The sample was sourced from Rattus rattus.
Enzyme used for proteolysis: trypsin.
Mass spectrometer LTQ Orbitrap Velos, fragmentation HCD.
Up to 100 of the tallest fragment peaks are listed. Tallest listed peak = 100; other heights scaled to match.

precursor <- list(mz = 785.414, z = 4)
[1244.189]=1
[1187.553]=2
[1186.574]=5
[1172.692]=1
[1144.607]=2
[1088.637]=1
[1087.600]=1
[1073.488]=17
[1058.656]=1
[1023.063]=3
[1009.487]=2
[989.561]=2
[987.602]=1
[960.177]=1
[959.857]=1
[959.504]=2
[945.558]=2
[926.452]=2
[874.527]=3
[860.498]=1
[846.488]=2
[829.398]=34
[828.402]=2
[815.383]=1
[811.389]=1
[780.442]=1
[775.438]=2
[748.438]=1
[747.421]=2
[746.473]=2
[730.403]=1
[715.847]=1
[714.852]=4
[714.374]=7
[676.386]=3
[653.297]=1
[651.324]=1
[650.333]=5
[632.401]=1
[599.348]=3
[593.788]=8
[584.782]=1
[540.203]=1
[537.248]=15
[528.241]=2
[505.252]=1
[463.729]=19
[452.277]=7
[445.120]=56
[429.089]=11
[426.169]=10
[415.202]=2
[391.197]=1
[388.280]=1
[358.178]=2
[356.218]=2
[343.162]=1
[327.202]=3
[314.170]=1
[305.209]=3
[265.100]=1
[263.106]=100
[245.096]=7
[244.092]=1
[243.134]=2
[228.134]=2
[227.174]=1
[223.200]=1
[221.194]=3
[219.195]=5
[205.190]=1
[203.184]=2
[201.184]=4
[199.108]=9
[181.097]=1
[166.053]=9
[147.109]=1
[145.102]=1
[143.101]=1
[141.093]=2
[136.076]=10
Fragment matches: 166.05 -> y1, 263.11 -> y2, 426.17 -> y3, 653.30 -> y5, 452.28 -> b1, 599.35 -> b2, 714.37 -> b3, 829.40 -> b4, 926.45 -> b5, 1073.49 -> b6, 1186.57 -> b7, 1023.06 -> b12(2+), 1144.61 -> b14(2+), 199.11 -> y2-64, 245.10 -> y2-18, 811.39 -> b4-18, 1009.49 -> b6-64, 227.17 -> int LL, 228.13 -> int LN, 243.13 -> int LE, 244.09 -> int QD, 314.17 -> int ELA, 327.20 -> int VLN, 343.16 -> int QDV, 356.22 -> int LLE, 358.18 -> int PM(ox)L, 391.20 -> int LNY, 632.40 -> int AK(itraq8)Q, 676.39 -> int K(itraq8)QD, 746.47 -> int ELAK(itraq8), 747.42 -> int AK(itraq8)QD, 136.08 -> imm(Y), 305.21 -> intact tag
Best match: (itraq8)-FFDDPM(ox)LLELAK(itraq8)QDVVLNYPM(ox)
How sure: confident, 99%
Competing matches: none close
Formula: C130[13C]14H224N30[15N]2O41S2; Matched intensity: 58%; Backbone bonds with an ion: 13 of 20; Observed mass: 3137.627 Da; Stretches of unproven order: L8-K12, Q13-D14, L17-N18